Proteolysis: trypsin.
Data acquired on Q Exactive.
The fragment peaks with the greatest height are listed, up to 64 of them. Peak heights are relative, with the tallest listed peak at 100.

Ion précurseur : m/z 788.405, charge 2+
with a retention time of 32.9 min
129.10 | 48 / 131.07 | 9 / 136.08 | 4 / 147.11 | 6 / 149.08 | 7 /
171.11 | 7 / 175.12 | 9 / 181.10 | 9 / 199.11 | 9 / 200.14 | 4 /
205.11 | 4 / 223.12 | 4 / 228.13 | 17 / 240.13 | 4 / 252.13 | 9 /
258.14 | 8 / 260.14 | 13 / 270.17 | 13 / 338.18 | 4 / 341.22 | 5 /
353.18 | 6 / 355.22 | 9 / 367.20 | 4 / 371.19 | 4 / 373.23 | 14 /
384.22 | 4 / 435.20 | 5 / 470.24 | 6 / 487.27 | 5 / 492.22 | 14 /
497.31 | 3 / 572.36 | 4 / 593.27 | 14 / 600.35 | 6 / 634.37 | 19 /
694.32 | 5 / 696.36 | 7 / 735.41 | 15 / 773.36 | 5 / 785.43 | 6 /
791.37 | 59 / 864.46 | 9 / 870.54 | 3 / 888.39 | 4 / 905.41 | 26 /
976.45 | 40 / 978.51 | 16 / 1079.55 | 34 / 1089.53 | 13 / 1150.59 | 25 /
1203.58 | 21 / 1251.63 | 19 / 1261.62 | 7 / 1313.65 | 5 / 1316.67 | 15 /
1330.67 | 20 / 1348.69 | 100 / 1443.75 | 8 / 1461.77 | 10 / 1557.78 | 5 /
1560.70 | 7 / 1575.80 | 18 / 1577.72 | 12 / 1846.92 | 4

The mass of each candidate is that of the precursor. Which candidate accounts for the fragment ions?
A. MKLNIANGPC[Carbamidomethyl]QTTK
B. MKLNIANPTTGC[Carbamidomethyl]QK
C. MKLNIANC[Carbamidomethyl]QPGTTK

Best fit: B

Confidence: confident
Fragment ions:
y1 147.11
y3 435.20
y4 492.22
y5 593.27
y6 694.32
y7 791.37
y8 905.41
y9 976.45
y10 1089.53
y11 1203.58
y12 1316.67
b2 260.14
b3 373.23
b4 487.27
b5 600.35
b7 785.43
y1-H2O 129.10
y2-NH3 258.14
y7-H2O 773.36
y8-NH3 888.39
b3-H2O 355.22
b4-NH3 470.24
a5 572.36
precursor 1575.80
internal-LNI 341.22